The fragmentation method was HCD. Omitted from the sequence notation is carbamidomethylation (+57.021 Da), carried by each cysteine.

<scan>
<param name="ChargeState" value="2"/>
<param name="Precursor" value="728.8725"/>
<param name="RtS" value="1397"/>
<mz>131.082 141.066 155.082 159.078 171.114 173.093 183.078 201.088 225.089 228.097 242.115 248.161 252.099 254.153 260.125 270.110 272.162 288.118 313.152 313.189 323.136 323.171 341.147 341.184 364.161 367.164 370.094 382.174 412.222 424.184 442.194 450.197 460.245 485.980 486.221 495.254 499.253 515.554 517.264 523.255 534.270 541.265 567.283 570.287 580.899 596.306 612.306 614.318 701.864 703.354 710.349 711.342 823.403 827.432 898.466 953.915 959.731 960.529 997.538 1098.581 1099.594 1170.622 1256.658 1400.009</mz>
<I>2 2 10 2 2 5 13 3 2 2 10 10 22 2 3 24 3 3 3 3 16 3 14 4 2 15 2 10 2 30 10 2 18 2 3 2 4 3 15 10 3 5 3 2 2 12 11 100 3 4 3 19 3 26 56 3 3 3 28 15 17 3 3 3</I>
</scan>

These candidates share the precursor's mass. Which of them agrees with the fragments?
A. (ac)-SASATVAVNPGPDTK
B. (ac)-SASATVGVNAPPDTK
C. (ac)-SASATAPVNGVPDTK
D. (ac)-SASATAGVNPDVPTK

Best fit: A
b and y ions with a match: 11 for A, 8 for B, 7 for C and 6 for D.

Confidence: 99%
Assigned peaks: {"131.082": "int. AS-CO", "141.066": "int. AS-H2O", "155.082": "int. PG", "159.078": "int. AS", "171.114": "int. VA", "173.093": "a2", "183.078": "b2-H2O", "201.088": "b2", "248.161": "y2", "254.153": "int. ATV-H2O", "260.125": "a3", "270.110": "b3-H2O", "272.162": "int. ATV", "288.118": "b3", "341.147": "b4-H2O", "367.164": "int. PGPD", "442.194": "b5-H2O", "460.245": "y4", "499.253": "y5-H2O", "517.264": "y5", "541.265": "b6-H2O", "596.306": "y6-H2O", "612.306": "b7-H2O", "614.318": "y6", "710.349": "y7-H2O", "711.342": "y7-NH3", "827.432": "y8", "898.466": "y9", "997.538": "y10", "1098.581": "y11", "1099.594": "y11 13C", "1256.658": "y13"}